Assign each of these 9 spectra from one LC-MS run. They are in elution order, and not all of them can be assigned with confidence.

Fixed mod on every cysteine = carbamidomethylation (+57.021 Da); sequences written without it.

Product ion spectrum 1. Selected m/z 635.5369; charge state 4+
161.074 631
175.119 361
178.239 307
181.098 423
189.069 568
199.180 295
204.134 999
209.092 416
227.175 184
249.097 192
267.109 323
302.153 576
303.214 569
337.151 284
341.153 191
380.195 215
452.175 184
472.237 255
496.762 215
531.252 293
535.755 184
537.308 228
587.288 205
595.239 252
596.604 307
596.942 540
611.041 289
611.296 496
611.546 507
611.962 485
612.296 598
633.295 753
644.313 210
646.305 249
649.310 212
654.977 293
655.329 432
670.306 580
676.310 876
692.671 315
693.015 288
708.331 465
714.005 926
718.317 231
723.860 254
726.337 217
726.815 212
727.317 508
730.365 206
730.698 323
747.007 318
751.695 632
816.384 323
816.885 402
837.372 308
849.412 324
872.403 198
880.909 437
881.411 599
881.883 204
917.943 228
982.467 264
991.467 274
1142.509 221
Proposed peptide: GMIIEHEGDRPAS[+79.9663]KTEIEM[+15.9949]DGK (70%) or GMIIEHEGDRPASKT[+79.9663]EIEM[+15.9949]DGK (15%)
Same sequence; the site is what is uncertain.
Fragment matches, taking the likeliest candidate:
161.074 631 a2
175.119 361 none
178.239 307 none
181.098 423 none
189.069 568 b2
199.180 295 none
204.134 999 y2
209.092 416 none
227.175 184 none
249.097 192 none
267.109 323 none
302.153 576 b3
303.214 569 none
337.151 284 none
341.153 191 none
380.195 215 internal IEH
452.175 184 none
472.237 255 none
496.762 215 none
531.252 293 none
535.755 184 none
537.308 228 none
587.288 205 none
595.239 252 y5
596.604 307 none
596.942 540 none
611.041 289 parent-H3PO4++++
611.296 496 parent-H3PO4++++ isotope
611.546 507 parent-H3PO4++++ 2nd isotope
611.962 485 none
612.296 598 none
633.295 753 none
644.313 210 none
646.305 249 none
649.310 212 none
654.977 293 none
655.329 432 none
670.306 580 none
676.310 876 none
692.671 315 none
693.015 288 none
708.331 465 none
714.005 926 none
718.317 231 none
723.860 254 none
726.337 217 none
726.815 212 none
727.317 508 none
730.365 206 y13-H3PO4++
730.698 323 none
747.007 318 none
751.695 632 none
816.384 323 y15-H3PO4++
816.885 402 y15-H3PO4++ isotope
837.372 308 y7
849.412 324 none
872.403 198 none
880.909 437 y16-H3PO4++
881.411 599 y16-H3PO4++ isotope
881.883 204 none
917.943 228 none
982.467 264 none
991.467 274 none
1142.509 221 none

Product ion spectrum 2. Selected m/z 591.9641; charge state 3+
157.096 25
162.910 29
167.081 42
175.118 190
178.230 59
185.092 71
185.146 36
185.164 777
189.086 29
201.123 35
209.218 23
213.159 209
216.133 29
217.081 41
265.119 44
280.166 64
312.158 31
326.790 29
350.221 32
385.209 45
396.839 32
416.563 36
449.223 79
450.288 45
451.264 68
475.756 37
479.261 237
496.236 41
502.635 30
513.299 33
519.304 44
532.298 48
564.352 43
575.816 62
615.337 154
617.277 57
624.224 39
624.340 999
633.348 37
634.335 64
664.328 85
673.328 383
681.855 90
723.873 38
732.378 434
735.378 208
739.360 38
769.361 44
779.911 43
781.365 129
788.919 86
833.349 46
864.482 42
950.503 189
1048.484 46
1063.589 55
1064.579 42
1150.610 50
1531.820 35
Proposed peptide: VITDPSLSKTDS[+79.9663]FKR (99%)
Mass error: -0.3 ppm; Explained intensity: 77%; Taxon: Mus musculus; Residues the ladder does not order: V1-I2, T3-D4, P5-L7, S8-K9, T10-D11, F13-K14
Fragment matches:
157.096 25 internal PS-CO
162.910 29 none
167.081 42 internal PS-H2O
175.118 190 y1
178.230 59 none
185.092 71 internal PS
185.146 36 none
185.164 777 a2
189.086 29 internal TD-CO
201.123 35 internal SL
209.218 23 none
213.159 209 b2
216.133 29 internal SK
217.081 41 internal TD
265.119 44 none
280.166 64 none
312.158 31 none
326.790 29 none
350.221 32 none
385.209 45 internal PSLS
396.839 32 none
416.563 36 none
449.223 79 none
450.288 45 y3
451.264 68 none
475.756 37 y8-H3PO4++
479.261 237 none
496.236 41 none
502.635 30 none
513.299 33 internal PSLSK
519.304 44 y4-H3PO4
532.298 48 y9-H3PO4++
564.352 43 none
575.816 62 y10-H3PO4++
615.337 154 none
617.277 57 y4
624.224 39 none
624.340 999 y11-H3PO4++
633.348 37 none
634.335 64 y5-H3PO4
664.328 85 y11-H2O++
673.328 383 y11++
681.855 90 y12-H3PO4++
723.873 38 none
732.378 434 y13-H3PO4++
735.378 208 y6-H3PO4
739.360 38 none
769.361 44 none
779.911 43 none
781.365 129 y13++
788.919 86 y14-H3PO4++
833.349 46 y6
864.482 42 none
950.503 189 y8-H3PO4
1048.484 46 y8
1063.589 55 y9-H3PO4
1064.579 42 none
1150.610 50 y10-H3PO4
1531.820 35 none

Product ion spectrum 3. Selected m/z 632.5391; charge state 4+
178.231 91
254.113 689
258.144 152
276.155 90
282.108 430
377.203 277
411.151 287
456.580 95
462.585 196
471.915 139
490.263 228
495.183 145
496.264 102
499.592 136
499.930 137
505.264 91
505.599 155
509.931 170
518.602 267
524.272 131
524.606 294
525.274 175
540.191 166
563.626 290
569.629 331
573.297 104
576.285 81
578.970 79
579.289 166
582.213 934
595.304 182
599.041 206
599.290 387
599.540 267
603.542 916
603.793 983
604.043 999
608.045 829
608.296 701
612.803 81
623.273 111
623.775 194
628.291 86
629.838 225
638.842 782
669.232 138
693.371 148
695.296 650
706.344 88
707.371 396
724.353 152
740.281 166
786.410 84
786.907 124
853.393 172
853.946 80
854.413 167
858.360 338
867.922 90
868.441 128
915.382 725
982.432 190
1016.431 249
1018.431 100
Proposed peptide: EGNVRVS[+79.9663]RELPGHTGYLSCCR (90%)
Mass error: +0.6 ppm; Explained intensity: 35%; Residues the ladder does not order: E1-S7, R8-H13, C19-R21
Fragment matches:
178.231 91 none
254.113 689 none
258.144 152 none
276.155 90 none
282.108 430 none
377.203 277 none
411.151 287 none
456.580 95 none
462.585 196 none
471.915 139 none
490.263 228 none
495.183 145 y3
496.264 102 none
499.592 136 none
499.930 137 none
505.264 91 b9-H3PO4++
505.599 155 none
509.931 170 none
518.602 267 none
524.272 131 none
524.606 294 none
525.274 175 none
540.191 166 none
563.626 290 none
569.629 331 none
573.297 104 none
576.285 81 none
578.970 79 none
579.289 166 none
582.213 934 y4
595.304 182 none
599.041 206 none
599.290 387 none
599.540 267 none
603.542 916 none
603.793 983 none
604.043 999 none
608.045 829 parent-H3PO4++++
608.296 701 parent-H3PO4++++ isotope
612.803 81 none
623.273 111 none
623.775 194 none
628.291 86 none
629.838 225 none
638.842 782 b12-H3PO4++
669.232 138 none
693.371 148 none
695.296 650 y5
706.344 88 none
707.371 396 b13-H3PO4++
724.353 152 none
740.281 166 none
786.410 84 b15-H3PO4++
786.907 124 b15-H3PO4++ isotope
853.393 172 y14++
853.946 80 none
854.413 167 none
858.360 338 y6
867.922 90 none
868.441 128 none
915.382 725 y7
982.432 190 none
1016.431 249 y8
1018.431 100 none

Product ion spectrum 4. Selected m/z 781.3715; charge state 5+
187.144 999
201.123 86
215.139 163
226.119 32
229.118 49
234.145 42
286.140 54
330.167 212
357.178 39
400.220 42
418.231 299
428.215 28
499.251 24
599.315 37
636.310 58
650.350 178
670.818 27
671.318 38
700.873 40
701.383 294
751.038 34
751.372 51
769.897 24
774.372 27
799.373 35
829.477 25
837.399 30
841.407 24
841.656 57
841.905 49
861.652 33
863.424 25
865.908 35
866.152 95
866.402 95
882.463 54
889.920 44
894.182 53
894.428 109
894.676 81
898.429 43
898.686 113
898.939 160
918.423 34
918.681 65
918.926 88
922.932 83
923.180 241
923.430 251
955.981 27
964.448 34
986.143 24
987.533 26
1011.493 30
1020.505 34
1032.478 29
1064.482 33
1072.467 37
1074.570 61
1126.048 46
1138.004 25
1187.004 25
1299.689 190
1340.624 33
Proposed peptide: TIDLGAAAHYTGDKAS[+79.9663]PDQNASTHTPQSSAKPSVPSSK (75%) or TIDLGAAAHY[+79.9663]TGDKASPDQNASTHTPQSSAKPSVPSSK (5%) or TIDLGAAAHYT[+79.9663]GDKASPDQNASTHTPQSSAKPSVPSSK (5%)
Same sequence; the site is what is uncertain.
Taxon: Mus musculus
Fragment matches, taking the likeliest candidate:
187.144 999 a2
201.123 86 internal ID-CO
215.139 163 b2
226.119 32 internal PQ
229.118 49 internal ID
234.145 42 y2
286.140 54 internal DLG
330.167 212 b3
357.178 39 internal DLGA
400.220 42 y4-H2O
418.231 299 y4
428.215 28 none
499.251 24 none
599.315 37 internal PQSSAK
636.310 58 none
650.350 178 y13++
670.818 27 none
671.318 38 none
700.873 40 y14++
701.383 294 y7
751.038 34 y22+++
751.372 51 y22+++ isotope
769.897 24 none
774.372 27 none
799.373 35 none
829.477 25 y8
837.399 30 none
841.407 24 none
841.656 57 none
841.905 49 none
861.652 33 none
863.424 25 none
865.908 35 none
866.152 95 none
866.402 95 none
882.463 54 none
889.920 44 none
894.182 53 none
894.428 109 none
894.676 81 none
898.429 43 none
898.686 113 none
898.939 160 none
918.423 34 none
918.681 65 none
918.926 88 none
922.932 83 none
923.180 241 none
923.430 251 none
955.981 27 y19++
964.448 34 none
986.143 24 none
987.533 26 none
1011.493 30 y20-NH3++
1020.505 34 none
1032.478 29 none
1064.482 33 none
1072.467 37 none
1074.570 61 y11
1126.048 46 y22++
1138.004 25 none
1187.004 25 none
1299.689 190 y13
1340.624 33 none

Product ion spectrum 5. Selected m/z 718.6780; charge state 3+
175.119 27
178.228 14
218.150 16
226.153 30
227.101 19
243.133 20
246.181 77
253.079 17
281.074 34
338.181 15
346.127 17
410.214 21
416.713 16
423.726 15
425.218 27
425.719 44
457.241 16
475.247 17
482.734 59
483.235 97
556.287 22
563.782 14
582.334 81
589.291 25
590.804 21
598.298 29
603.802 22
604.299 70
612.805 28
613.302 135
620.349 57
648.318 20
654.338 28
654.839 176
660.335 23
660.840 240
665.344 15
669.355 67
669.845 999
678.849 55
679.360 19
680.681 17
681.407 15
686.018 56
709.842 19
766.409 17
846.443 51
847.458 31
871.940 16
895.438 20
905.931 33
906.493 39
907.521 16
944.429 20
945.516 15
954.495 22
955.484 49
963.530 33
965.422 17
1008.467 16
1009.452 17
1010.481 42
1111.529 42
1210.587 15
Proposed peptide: S[+79.9663]PSRPLPEVTDEYKNDVK (85%) or SPS[+79.9663]RPLPEVTDEYKNDVK (15%)
Same sequence; the site is what is uncertain.
Mass error: +3.7 ppm; Explained intensity: 17%; Taxon: Mus musculus; Residues the ladder does not order: S1-E8, Y13-K14, N15-D16, V17-K18
Fragment matches, taking the likeliest candidate:
175.119 27 none
178.228 14 none
218.150 16 none
226.153 30 none
227.101 19 none
243.133 20 none
246.181 77 y2
253.079 17 none
281.074 34 none
338.181 15 none
346.127 17 none
410.214 21 b4-H3PO4
416.713 16 none
423.726 15 b8-H3PO4++
425.218 27 none
425.719 44 none
457.241 16 y4-H2O
475.247 17 y4
482.734 59 none
483.235 97 none
556.287 22 none
563.782 14 none
582.334 81 none
589.291 25 none
590.804 21 none
598.298 29 none
603.802 22 none
604.299 70 none
612.805 28 none
613.302 135 none
620.349 57 b6-H3PO4
648.318 20 none
654.338 28 none
654.839 176 none
660.335 23 none
660.840 240 none
665.344 15 none
669.355 67 none
669.845 999 none
678.849 55 none
679.360 19 none
680.681 17 none
681.407 15 none
686.018 56 parent-H3PO4+++
709.842 19 y12-H2O++
766.409 17 y6
846.443 51 b8-H3PO4
847.458 31 none
871.940 16 none
895.438 20 y7
905.931 33 b16-H3PO4++
906.493 39 none
907.521 16 none
944.429 20 b8
945.516 15 b9-H3PO4
954.495 22 none
955.484 49 b17-H3PO4++
963.530 33 none
965.422 17 none
1008.467 16 none
1009.452 17 none
1010.481 42 y8
1111.529 42 y9
1210.587 15 y10

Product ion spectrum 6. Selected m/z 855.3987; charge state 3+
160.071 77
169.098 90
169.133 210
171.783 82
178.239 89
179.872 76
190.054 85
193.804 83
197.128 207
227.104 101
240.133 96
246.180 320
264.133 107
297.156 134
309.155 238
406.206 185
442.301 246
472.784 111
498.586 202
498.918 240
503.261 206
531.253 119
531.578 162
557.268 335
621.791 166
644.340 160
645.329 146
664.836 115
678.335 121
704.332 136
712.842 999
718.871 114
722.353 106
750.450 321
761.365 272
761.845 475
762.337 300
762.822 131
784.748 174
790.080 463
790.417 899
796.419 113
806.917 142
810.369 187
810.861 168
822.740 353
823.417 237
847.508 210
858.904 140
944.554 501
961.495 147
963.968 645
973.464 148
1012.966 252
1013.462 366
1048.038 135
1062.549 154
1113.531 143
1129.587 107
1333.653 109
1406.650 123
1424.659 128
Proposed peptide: TGIRTDS[+79.9663]REDEIS[+79.9663]PPPPNPVVK (65%) or T[+79.9663]GIRTDSREDEIS[+79.9663]PPPPNPVVK (15%) or TGIRT[+79.9663]DSREDEIS[+79.9663]PPPPNPVVK (5%)
Same sequence; the site is what is uncertain.
Taxon: Mus musculus
Fragment matches, taking the likeliest candidate:
160.071 77 none
169.098 90 none
169.133 210 none
171.783 82 none
178.239 89 none
179.872 76 none
190.054 85 none
193.804 83 none
197.128 207 none
227.104 101 none
240.133 96 none
246.180 320 y2
264.133 107 none
297.156 134 none
309.155 238 internal PPN
406.206 185 internal PPPN
442.301 246 y4
472.784 111 y9++
498.586 202 none
498.918 240 none
503.261 206 internal PPPPN
531.253 119 none
531.578 162 none
557.268 335 b10-H3PO4++
621.791 166 b11-H3PO4++
644.340 160 b6
645.329 146 none
664.836 115 none
678.335 121 b12-H3PO4++
704.332 136 none
712.842 999 none
718.871 114 none
722.353 106 none
750.450 321 y7
761.365 272 none
761.845 475 b13-H3PO4++
762.337 300 none
762.822 131 none
784.748 174 none
790.080 463 none
790.417 899 none
796.419 113 none
806.917 142 none
810.369 187 b14-H3PO4++
810.861 168 none
822.740 353 parent-H3PO4+++
823.417 237 none
847.508 210 y8
858.904 140 none
944.554 501 y9
961.495 147 none
963.968 645 none
973.464 148 none
1012.966 252 b18-H3PO4++
1013.462 366 b18-H3PO4++ isotope
1048.038 135 none
1062.549 154 none
1113.531 143 b10-H3PO4
1129.587 107 none
1333.653 109 none
1406.650 123 none
1424.659 128 none

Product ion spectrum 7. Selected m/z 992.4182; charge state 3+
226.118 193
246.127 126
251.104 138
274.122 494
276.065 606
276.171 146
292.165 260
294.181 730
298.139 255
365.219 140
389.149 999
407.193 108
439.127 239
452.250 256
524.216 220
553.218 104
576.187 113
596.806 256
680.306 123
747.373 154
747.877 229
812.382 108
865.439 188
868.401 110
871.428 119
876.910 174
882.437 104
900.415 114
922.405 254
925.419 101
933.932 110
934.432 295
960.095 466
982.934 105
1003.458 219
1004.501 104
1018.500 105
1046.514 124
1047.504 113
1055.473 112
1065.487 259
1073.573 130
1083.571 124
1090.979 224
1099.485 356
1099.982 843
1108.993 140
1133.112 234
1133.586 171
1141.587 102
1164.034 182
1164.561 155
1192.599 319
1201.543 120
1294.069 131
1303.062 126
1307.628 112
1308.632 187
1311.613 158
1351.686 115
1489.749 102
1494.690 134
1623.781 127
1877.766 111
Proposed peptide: ICDYKS[+79.9663]FDDEESVDGNRPSSAASAFK (90%)
Mass error: -0.0 ppm; Explained intensity: 45%; Taxon: Mus musculus; Residues the ladder does not order: I1-C2, Y4-K5, S6-D8, D9-E11, S12-V13, G15-R17, P18-A22, F25-K26
Fragment matches:
226.118 193 none
246.127 126 a2
251.104 138 none
274.122 494 b2
276.065 606 none
276.171 146 y2-H2O
292.165 260 none
294.181 730 y2
298.139 255 none
365.219 140 y3
389.149 999 b3
407.193 108 internal DYK
439.127 239 internal CDY
452.250 256 y4
524.216 220 none
553.218 104 none
576.187 113 none
596.806 256 y12++
680.306 123 b5
747.373 154 y15++
747.877 229 y15++ isotope
812.382 108 none
865.439 188 y9
868.401 110 none
871.428 119 none
876.910 174 none
882.437 104 none
900.415 114 none
922.405 254 none
925.419 101 y18-NH3++
933.932 110 y18++
934.432 295 none
960.095 466 none
982.934 105 y19-NH3++
1003.458 219 none
1004.501 104 none
1018.500 105 none
1046.514 124 none
1047.504 113 none
1055.473 112 none
1065.487 259 none
1073.573 130 none
1083.571 124 none
1090.979 224 none
1099.485 356 y21-H3PO4++
1099.982 843 y21-H3PO4++ isotope
1108.993 140 none
1133.112 234 none
1133.586 171 none
1141.587 102 none
1164.034 182 none
1164.561 155 none
1192.599 319 y12
1201.543 120 none
1294.069 131 none
1303.062 126 none
1307.628 112 y13
1308.632 187 none
1311.613 158 none
1351.686 115 none
1489.749 102 none
1494.690 134 none
1623.781 127 none
1877.766 111 none

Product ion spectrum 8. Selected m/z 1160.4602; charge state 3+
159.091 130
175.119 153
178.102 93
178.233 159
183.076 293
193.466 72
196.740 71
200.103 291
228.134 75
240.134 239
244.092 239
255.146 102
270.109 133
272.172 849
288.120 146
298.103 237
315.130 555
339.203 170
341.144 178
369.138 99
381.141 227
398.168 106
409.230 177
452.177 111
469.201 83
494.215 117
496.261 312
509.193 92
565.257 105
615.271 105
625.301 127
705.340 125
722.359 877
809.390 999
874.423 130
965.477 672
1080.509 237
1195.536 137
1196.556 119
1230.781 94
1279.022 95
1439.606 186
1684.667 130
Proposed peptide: AQDATAGVLWNEEDT[+79.9663]DEDEDDDGVSPESHPR (85%) or something else (15%)
Mass error: -0.2 ppm; Explained intensity: 75%; Taxon: Mus musculus; Residues the ladder does not order: A1-Q2, A4-G7, V8-D18, E19-D20, G23-V24
Fragment matches:
159.091 130 imm(W)
175.119 153 y1
178.102 93 none
178.233 159 none
183.076 293 b2-NH3
193.466 72 none
196.740 71 none
200.103 291 b2
228.134 75 internal AGV
240.134 239 none
244.092 239 internal QD
255.146 102 y2-NH3
270.109 133 internal DAT-H2O
272.172 849 y2
288.120 146 internal DAT
298.103 237 b3-NH3
315.130 555 b3
339.203 170 none
341.144 178 none
369.138 99 b4-NH3
381.141 227 none
398.168 106 none
409.230 177 y3
452.177 111 none
469.201 83 b5-H2O
494.215 117 none
496.261 312 y4
509.193 92 none
565.257 105 none
615.271 105 b7
625.301 127 y5
705.340 125 none
722.359 877 y6
809.390 999 y7
874.423 130 none
965.477 672 y9
1080.509 237 y10
1195.536 137 y11
1196.556 119 none
1230.781 94 none
1279.022 95 none
1439.606 186 y13
1684.667 130 none

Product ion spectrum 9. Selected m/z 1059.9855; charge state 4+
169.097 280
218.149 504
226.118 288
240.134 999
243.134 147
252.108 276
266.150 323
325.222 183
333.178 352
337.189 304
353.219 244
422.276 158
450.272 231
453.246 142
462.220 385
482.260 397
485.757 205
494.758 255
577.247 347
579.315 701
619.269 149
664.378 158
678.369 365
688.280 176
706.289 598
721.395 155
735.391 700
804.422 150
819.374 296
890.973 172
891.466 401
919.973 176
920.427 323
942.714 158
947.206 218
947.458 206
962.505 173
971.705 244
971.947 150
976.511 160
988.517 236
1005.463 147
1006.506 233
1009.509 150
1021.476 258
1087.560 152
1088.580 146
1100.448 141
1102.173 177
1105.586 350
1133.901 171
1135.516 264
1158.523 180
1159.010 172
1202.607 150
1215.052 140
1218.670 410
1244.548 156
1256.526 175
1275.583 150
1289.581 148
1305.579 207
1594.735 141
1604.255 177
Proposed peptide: GS[+79.9663]LPPAALEPQTTVIHNPVDGIKESSDS[+79.9663]TNTTIEDEDAK (20%) or GS[+79.9663]LPPAALEPQTTVIHNPVDGIKES[+79.9663]SDSTNTTIEDEDAK (15%) or GS[+79.9663]LPPAALEPQTTVIHNPVDGIKESS[+79.9663]DSTNTTIEDEDAK (10%) or GS[+79.9663]LPPAALEPQTTVIHNPVDGIKESSDST[+79.9663]NTTIEDEDAK (10%) or something else (45%)
Same sequence; the site is what is uncertain.
Fragment matches, taking the likeliest candidate:
169.097 280 none
218.149 504 y2
226.118 288 none
240.134 999 b3-H3PO4
243.134 147 none
252.108 276 none
266.150 323 internal PPA
325.222 183 none
333.178 352 y3
337.189 304 b4-H3PO4
353.219 244 internal PAAL
422.276 158 none
450.272 231 internal PPAAL
453.246 142 none
462.220 385 y4
482.260 397 internal PAALE
485.757 205 none
494.758 255 none
577.247 347 y5
579.315 701 internal PPAALE
619.269 149 none
664.378 158 none
678.369 365 none
688.280 176 y6-H2O
706.289 598 y6
721.395 155 none
735.391 700 none
804.422 150 none
819.374 296 y7
890.973 172 none
891.466 401 none
919.973 176 none
920.427 323 y8
942.714 158 none
947.206 218 none
947.458 206 none
962.505 173 none
971.705 244 none
971.947 150 none
976.511 160 none
988.517 236 none
1005.463 147 none
1006.506 233 none
1009.509 150 none
1021.476 258 y9
1087.560 152 none
1088.580 146 none
1100.448 141 none
1102.173 177 none
1105.586 350 none
1133.901 171 none
1135.516 264 y10
1158.523 180 none
1159.010 172 none
1202.607 150 none
1215.052 140 none
1218.670 410 none
1244.548 156 none
1256.526 175 none
1275.583 150 none
1289.581 148 none
1305.579 207 y12-H3PO4
1594.735 141 none
1604.255 177 none

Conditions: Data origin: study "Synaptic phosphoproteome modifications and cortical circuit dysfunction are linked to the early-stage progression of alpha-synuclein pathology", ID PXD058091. Source organism: Mus musculus. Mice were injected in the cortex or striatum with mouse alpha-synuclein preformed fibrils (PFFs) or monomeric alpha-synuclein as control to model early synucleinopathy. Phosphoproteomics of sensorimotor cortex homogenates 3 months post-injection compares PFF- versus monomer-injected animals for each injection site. Recorded for this sample: strain: C57; material: sensorimotor cortex homogenate; treatment: alpha-synuclein preformed fibrils; time: 3 months post-injection; extract: phosphopeptide enrichment (PolyMAC). Proteins were cut into peptides with trypsin. MS/MS on Orbitrap Fusion Lumos, fragmentation by HCD.